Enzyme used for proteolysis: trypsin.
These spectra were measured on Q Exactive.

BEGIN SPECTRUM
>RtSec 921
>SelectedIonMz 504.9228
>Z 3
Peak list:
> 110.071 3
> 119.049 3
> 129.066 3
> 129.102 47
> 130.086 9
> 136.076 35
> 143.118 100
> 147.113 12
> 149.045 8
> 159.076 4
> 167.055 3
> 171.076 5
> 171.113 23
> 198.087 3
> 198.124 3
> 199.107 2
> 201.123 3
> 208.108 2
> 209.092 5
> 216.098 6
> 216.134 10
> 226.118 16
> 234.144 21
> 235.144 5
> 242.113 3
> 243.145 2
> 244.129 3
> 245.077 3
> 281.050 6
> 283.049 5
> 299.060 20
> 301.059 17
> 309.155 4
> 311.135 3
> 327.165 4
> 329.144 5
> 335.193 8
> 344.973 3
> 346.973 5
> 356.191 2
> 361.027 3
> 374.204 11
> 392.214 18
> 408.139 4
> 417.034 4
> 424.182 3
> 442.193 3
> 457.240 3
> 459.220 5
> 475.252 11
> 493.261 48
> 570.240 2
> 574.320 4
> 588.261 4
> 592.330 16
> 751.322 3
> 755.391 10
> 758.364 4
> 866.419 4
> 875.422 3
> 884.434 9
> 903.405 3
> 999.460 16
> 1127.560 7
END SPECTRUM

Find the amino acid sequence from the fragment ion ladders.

Converting the precursor at m/z 504.9228 (3+) to neutral mass gives 1511.747 Da.

Reading the y ions from the C-terminus, with water plus a proton (19.018) as the start:
y1 147.113: +128.095 = K
y2 234.144: +87.031 = S
y3 335.193: +101.049 = T
y4 392.214: +57.021 = G
y5 493.261: +101.047 = T
y6 592.330: +99.069 = V
y7 755.391: +163.061 = Y
y8 884.434: +129.043 = E
y9 999.460: +115.026 = D
y10 1127.560: +128.100 = K
Delta mass, final y ion to intact peptide (MH+): 385.19 = a stretch that the mass alone does not identify

b fragments, read from the N-terminus, starting with one proton (1.007):
b2 171.113: +170.106 = a mass that would fit A + V, or G + L/I
b? 758.364: +587.251 = a stretch that the mass alone does not identify

Given the precursor mass, the b ion at 171.113 and the y ion at 1127.560 break bonds that are 215.09 apart: a mass that would fit N + T, or Q + S

These singly charged ions give only part of the sequence: (170.106 Da)(215.09 Da)KDEYVTGTSK.

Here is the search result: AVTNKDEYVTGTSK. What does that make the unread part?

AV accounts for the 170.106 gap (calc. 170.106).
TN accounts for the 215.09 gap (calc. 215.091).
The peptide's calculated mass is 1511.747 Da.

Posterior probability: 99%
Fragment annotation: y1-H2O = 129.102, y1-NH3 = 130.086, Imm-Y = 136.076, a2 = 143.118, y1 = 147.113, TG internal = 159.076, b2 = 171.113, TN-H2O internal = 198.087, VT internal = 201.123, TN internal = 216.098, y2-H2O = 216.134, y2 = 234.144, NK internal = 243.145, KD internal = 244.129, DE internal = 245.077, y3 = 335.193, y4-H2O = 374.204, y4 = 392.214, DEY internal = 408.139, TNKD internal = 459.220, y5-H2O = 475.252, y5 = 493.261, y6-H2O = 574.320, y6 = 592.330, y7 = 755.391, b7 = 758.364, y8-H2O = 866.419, y8 = 884.434, y9 = 999.460, y10 = 1127.560